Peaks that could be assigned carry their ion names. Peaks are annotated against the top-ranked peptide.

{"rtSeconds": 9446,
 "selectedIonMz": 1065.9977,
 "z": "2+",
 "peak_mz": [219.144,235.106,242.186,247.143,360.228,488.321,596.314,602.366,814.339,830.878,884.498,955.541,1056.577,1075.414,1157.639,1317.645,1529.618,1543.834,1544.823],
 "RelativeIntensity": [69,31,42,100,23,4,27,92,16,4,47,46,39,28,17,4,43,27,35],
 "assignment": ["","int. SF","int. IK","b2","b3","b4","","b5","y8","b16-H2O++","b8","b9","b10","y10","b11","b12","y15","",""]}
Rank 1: FVIKNPNAATTC[Carbamidomethyl]GC[Carbamidomethyl]GSSFSI (prob. 90%)
Modifications: carbamidomethylation on C12 and carbamidomethylation on C14 | Chemical formula: C91H143N25O30S2 | Explained intensity: 77% | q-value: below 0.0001 | Taxon: Pseudomonas putida

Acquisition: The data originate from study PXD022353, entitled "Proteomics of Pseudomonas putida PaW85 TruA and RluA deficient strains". The sample comes from Pseudomonas putida KT2440. Sample conditions: strain: PaW85 (KT2440 isogenic); material: whole cells; genotype: truA deletion; medium: M9 glucose + casamino acids; time: mid-log phase. Proteolysis was carried out with trypsin. Data were collected on LTQ Orbitrap XL.